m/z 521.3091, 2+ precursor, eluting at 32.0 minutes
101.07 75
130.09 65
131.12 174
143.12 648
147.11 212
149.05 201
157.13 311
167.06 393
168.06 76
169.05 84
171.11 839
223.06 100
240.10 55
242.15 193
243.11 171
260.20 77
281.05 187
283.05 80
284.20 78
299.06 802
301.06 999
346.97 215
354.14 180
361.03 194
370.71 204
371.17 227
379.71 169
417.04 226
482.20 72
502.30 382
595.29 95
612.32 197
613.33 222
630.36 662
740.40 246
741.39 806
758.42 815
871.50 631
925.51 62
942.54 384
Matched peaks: 147.11 -> y1 +K; 260.20 -> y2 +I; 502.30 -> y4 +NQ; 630.36 -> y5 +Q; 758.42 -> y6 +Q; 379.71 -> y6++; 871.50 -> y7 +I; 942.54 -> y8 +A; 171.11 -> b2 +VA; 284.20 -> b3 +I; 130.09 -> y1-NH3; 613.33 -> y5-NH3; 741.39 -> y6-NH3; 925.51 -> y8-NH3; 143.12 -> a2; 242.15 -> internal IQ; 243.11 -> internal QN; 371.17 -> internal QQN; 101.07 -> imm(Q)
Sequences that fit:
1) VAIQQNQIK - confident, 99%
Mods: none
Chemical formula: C45H80N14O14
Calculated monoisotopic mass: 1040.5978 Da
Error: +5.6 ppm
Intensity explained: 57%
Backbone bonds with an ion: 7 of 8
From protein: Egg-laying defective protein 27 (egl-27, Q09228)
Measured neutral mass: 1040.604 Da

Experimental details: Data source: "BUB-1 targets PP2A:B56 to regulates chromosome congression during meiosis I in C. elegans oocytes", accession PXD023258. Sample source (organism): Caenorhabditis elegans. Experimental condition: material: embryo extract; genotype: endogenous GFP-tagged BUB-1; treatment: GFP nanobody pull-down. The proteins were cleaved with trypsin. The instrument in this experiment was Q Exactive Plus.